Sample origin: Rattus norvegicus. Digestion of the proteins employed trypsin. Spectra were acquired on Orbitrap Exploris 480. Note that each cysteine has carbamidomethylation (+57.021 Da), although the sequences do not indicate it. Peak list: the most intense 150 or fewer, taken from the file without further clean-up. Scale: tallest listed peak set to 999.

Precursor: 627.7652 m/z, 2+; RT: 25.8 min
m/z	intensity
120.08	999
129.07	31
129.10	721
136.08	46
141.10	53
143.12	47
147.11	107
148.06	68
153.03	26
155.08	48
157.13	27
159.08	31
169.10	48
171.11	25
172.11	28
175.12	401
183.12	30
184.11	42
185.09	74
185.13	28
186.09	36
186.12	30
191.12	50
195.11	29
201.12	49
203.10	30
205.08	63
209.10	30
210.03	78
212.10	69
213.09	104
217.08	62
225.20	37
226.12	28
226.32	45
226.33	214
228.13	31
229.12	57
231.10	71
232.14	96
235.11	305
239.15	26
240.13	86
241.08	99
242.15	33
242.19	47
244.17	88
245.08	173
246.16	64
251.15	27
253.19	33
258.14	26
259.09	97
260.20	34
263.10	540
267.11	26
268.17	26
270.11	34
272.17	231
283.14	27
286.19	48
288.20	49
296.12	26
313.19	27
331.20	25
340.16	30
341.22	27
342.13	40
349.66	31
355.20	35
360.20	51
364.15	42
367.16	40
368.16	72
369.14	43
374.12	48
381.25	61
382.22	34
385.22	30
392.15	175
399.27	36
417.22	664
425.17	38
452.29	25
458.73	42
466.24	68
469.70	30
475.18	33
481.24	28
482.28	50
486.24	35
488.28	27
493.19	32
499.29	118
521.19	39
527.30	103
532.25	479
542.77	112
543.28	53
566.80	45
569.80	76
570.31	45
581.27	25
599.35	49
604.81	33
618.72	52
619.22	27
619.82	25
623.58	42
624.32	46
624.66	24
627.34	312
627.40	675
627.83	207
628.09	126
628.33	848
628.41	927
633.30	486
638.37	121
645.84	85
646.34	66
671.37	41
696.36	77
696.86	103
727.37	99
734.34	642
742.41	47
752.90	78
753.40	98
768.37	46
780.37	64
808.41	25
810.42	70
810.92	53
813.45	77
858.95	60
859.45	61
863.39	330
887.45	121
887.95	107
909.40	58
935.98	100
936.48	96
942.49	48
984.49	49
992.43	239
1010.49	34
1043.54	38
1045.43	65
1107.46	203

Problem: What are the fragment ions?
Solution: 175.12 = y1; 232.14 = y2; 360.20 = y3; 417.22 = y4; 532.25 = y5; 633.30 = y6; 734.34 = y7; 863.39 = y8; 992.43 = y9; 1107.46 = y10; 263.10 = b2; 392.15 = b3; 521.19 = b4; 235.11 = a2; 364.15 = a3; 493.19 = a4; 185.09 = int TT-H2O; 186.09 = int GQ; 203.10 = int TT; 213.09 = int ET-H2O; 217.08 = int TN[+0.9840]; 231.10 = int ET; 241.08 = int EE-H2O; 245.08 = int DE; 259.09 = int EE; 374.12 = int DEE; 120.08 = imm(F)

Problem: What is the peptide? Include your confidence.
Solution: FDEETTN[+0.9840]GQGR (0.99)

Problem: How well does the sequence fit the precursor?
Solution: The theoretical m/z is 627.7653, which gives an error of -0.1 ppm.

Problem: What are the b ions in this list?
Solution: b2, b3 and b4.